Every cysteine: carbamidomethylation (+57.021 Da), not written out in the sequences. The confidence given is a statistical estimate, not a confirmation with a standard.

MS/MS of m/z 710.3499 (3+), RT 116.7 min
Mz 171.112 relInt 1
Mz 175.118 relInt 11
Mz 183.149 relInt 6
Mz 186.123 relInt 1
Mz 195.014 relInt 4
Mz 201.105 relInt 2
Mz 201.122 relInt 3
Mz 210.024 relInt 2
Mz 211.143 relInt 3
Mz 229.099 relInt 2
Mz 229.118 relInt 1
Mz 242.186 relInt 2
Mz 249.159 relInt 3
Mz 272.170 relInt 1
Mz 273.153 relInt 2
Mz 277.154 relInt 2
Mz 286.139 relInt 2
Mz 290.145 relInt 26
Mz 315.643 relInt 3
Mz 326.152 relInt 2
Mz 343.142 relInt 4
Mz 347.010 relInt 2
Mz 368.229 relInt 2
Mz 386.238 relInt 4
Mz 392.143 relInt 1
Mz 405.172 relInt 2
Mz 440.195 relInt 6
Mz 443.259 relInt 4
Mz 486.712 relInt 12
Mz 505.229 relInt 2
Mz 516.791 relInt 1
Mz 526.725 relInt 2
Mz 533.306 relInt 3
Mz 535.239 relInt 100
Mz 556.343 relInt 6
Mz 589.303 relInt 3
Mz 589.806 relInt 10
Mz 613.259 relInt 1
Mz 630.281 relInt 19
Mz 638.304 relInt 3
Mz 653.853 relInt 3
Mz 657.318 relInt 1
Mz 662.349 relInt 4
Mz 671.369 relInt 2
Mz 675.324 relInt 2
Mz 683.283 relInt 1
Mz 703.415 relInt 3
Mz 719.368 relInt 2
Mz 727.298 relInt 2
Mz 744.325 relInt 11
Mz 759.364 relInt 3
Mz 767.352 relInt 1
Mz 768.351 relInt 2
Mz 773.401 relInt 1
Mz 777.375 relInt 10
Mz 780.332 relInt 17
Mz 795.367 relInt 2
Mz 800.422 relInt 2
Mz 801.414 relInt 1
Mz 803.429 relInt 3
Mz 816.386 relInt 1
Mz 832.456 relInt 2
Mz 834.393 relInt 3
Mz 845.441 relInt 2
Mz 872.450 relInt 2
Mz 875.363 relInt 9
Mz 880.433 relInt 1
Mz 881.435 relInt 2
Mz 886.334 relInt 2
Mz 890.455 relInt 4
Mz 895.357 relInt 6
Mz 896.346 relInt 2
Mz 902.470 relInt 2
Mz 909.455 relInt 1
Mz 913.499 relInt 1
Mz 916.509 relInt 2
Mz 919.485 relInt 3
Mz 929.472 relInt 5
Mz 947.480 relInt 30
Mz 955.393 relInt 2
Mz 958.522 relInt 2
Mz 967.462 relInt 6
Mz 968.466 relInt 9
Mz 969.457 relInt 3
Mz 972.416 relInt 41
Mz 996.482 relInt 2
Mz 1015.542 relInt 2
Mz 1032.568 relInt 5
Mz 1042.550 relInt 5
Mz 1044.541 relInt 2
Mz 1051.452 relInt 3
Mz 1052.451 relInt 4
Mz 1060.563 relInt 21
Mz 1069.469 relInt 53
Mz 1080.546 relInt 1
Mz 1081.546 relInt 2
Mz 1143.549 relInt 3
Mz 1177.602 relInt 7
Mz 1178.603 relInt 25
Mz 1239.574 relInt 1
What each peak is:
175.12: y1
290.15: y2
405.17: y3
630.28: y5
315.64: y5^2
744.33: y6
875.36: y7
972.42: y8
486.71: y8^2
1069.47: y9
535.24: y9^2
1239.57: y11
273.15: b3
386.24: b4
533.31: b5
662.35: b6
777.38: b7
890.46: b8
947.48: b9
1060.56: b10
613.26: y5-NH3
727.30: y6-NH3
955.39: y8-NH3
1051.45: y9-H2O
1052.45: y9-NH3
526.73: y9-NH3^2
368.23: b4-H2O
759.36: b7-H2O
872.45: b8-H2O
929.47: b9-H2O
1042.55: b10-H2O
919.49: a9
1032.57: a10
171.11: internal IG
183.15: internal LP-CO
186.12: internal GK
201.11: internal PM-CO
201.12: internal DI-CO
211.14: internal LP
229.10: internal PM
229.12: internal DI
242.19: internal KL
286.14: internal DIG
326.15: internal PPM
343.14: internal PMN
392.14: internal FED
440.20: internal PPMN
505.23: internal LFED
683.28: internal PMNPQD
What it could be: {"SGKLFEDIGLPPMNPQDDR": 0.99}
Elemental formula: C92H145N25O31S | Source protein: Ferredoxin--NADP reductase (fpr, Q9HYK7) | Location: 197-215 | Taxon: Pseudomonas aeruginosa | Neutral mass: 2128.028 Da | Order not shown by the fragments: S1-K3, P15-Q16

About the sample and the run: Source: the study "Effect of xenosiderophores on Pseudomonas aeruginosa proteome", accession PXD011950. In terms of species, the sample is from Pseudomonas aeruginosa PAO1. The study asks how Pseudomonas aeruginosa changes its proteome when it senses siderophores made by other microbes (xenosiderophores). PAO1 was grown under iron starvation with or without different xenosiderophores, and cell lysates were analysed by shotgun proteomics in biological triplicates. The sample: strain: PAO1; material: cell lysate; medium: iron-starvation medium. Enzyme used for proteolysis: trypsin. The mass spectrometer was Q Exactive.